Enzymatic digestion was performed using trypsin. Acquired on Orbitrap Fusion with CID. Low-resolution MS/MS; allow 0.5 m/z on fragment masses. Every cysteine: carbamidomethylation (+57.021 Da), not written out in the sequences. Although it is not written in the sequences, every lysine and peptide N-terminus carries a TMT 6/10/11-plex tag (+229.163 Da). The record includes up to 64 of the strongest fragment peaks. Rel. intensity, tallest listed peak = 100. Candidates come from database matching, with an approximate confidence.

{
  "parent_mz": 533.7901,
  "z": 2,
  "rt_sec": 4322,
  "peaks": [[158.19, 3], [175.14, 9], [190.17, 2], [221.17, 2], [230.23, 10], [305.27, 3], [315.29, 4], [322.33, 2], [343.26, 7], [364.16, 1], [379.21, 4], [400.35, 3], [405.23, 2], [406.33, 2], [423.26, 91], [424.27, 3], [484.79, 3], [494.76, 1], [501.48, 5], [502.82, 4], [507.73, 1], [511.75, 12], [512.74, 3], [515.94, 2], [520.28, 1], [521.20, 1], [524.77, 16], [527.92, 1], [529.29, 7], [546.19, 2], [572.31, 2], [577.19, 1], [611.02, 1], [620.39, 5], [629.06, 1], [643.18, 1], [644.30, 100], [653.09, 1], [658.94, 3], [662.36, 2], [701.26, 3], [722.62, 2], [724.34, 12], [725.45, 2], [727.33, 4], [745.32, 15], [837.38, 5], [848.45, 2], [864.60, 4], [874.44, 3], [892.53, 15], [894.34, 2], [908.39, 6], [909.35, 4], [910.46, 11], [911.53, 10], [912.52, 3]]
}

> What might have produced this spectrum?
LGEDTFR
Chance of being right: 0.99
Other contenders: none

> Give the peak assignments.
175.14 y1, 322.33 y2, 423.26 y3, 724.34 y6, 343.26 b1, 400.35 b2, 529.29 b3, 644.30 b4, 745.32 b5, 892.53 b6, 158.19 y1-NH3, 727.33 b5-H2O, 874.44 b6-H2O, 315.29 a1, 501.48 a3, 524.77 parent-H2O^2+, 424.27 y3 isotope, 725.45 y6 isotope